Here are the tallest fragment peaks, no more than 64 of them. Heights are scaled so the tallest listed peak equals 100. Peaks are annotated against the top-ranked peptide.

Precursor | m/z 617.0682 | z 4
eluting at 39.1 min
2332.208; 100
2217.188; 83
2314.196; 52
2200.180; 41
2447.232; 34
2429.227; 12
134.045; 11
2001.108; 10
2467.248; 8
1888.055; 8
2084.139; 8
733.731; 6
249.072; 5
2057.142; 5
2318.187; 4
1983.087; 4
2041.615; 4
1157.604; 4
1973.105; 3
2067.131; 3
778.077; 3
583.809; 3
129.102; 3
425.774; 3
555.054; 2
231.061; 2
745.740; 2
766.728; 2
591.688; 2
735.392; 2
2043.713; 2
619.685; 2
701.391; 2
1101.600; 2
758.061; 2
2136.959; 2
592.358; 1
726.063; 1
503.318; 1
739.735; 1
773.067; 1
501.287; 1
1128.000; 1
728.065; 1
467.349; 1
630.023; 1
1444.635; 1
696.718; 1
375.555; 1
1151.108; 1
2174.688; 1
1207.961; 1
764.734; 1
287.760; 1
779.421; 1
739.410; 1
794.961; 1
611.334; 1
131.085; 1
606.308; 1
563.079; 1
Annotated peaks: 134.045 y1, 249.072 y2, 2001.108 b17, 701.391 b18+++, 2217.188 b19, 739.735 b19+++, 2332.208 b20, 778.077 b20+++, 231.061 y2-H2O, 2318.187 y20-H2O, 1983.087 b17-H2O, 2084.139 b18-H2O, 2200.180 b19-NH3, 2314.196 b20-H2O, 1157.604 b20-H2O++, 592.358 int. PLRPQ
Best hit: [Acetyl]-SEADGLRQRRPLRPQVVTDDD (90%)
Mods: acetylation on the N-terminus
Molecular formula: C101H169N35O37
Mass error: +0.7 ppm
Intensity explained: 71%
From protein: Adipocyte plasma membrane-associated protein (APMAP, Q9HDC9)
Protein's organism: Homo sapiens
Measured neutral mass: 2464.244 Da
Order not shown by the fragments: S1-V17

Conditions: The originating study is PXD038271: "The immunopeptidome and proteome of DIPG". Source organism: Homo sapiens. Proteolytic digestion was not part of the sample preparation.